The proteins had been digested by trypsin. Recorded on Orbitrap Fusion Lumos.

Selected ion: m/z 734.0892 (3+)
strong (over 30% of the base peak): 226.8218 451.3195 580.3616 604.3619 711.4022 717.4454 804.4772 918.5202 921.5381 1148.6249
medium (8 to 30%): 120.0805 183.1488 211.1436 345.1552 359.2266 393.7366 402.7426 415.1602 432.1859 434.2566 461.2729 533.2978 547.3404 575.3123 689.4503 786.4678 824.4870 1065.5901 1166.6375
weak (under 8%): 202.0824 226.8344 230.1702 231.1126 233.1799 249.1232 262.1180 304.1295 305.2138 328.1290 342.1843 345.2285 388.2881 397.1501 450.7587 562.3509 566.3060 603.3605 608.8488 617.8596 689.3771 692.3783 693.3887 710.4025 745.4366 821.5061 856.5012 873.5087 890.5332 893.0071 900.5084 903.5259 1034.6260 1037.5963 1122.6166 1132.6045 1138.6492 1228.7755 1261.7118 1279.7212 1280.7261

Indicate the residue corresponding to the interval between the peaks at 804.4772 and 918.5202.
The gap is 114.0430, which matches asparagine (N), residue mass 114.0429.

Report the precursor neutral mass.
The neutral mass is 2199.246 Da, from (m/z − 1.00728) × 3.

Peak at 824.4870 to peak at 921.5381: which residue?
Gap of 97.0511 observed, consistent with residue mass 97.0528 for proline (P).

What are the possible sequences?
[+304.2071]-EIGISNFTIPLMEK[+304.2071]
P(correct): 99%

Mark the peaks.
120.0805 -> immonium F | 183.1488 -> IP-CO internal | 202.0824 -> SN internal | 211.1436 -> IP internal | 231.1126 -> FT-H2O internal | 249.1232 -> FT internal | 262.1180 -> NF internal | 305.2138 -> tag ion | 342.1843 -> PLM internal | 434.2566 -> b1 | 451.3195 -> y1 | 461.2729 -> y5 2+ | 547.3404 -> b2 | 562.3509 -> y2-H2O | 580.3616 -> y2 | 604.3619 -> b3 | 689.4503 -> a4 | 693.3887 -> y3-H2O | 711.4022 -> y3 | 717.4454 -> b4 | 786.4678 -> b5-H2O | 804.4772 -> b5 | 824.4870 -> y4 | 900.5084 -> b6-H2O | 903.5259 -> y5-H2O | 918.5202 -> b6 | 921.5381 -> y5 | 1034.6260 -> y6 | 1037.5963 -> a7 | 1065.5901 -> b7 | 1138.6492 -> a8 | 1148.6249 -> b8-H2O | 1166.6375 -> b8 | 1261.7118 -> b9-H2O | 1279.7212 -> b9 | 1280.7261 -> b9 iso1

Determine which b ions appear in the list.
b1, b2, b3, b4, b5, b6, b7, b8 and b9.

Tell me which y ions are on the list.
y1, y2, y3, y4, y5 and y6.

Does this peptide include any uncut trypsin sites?
Zero missed sites.

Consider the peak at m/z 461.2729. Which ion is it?
The peak at m/z 461.2729 belongs to y5 2+, i.e. the last 5 residues (PLMEK), charge 2+.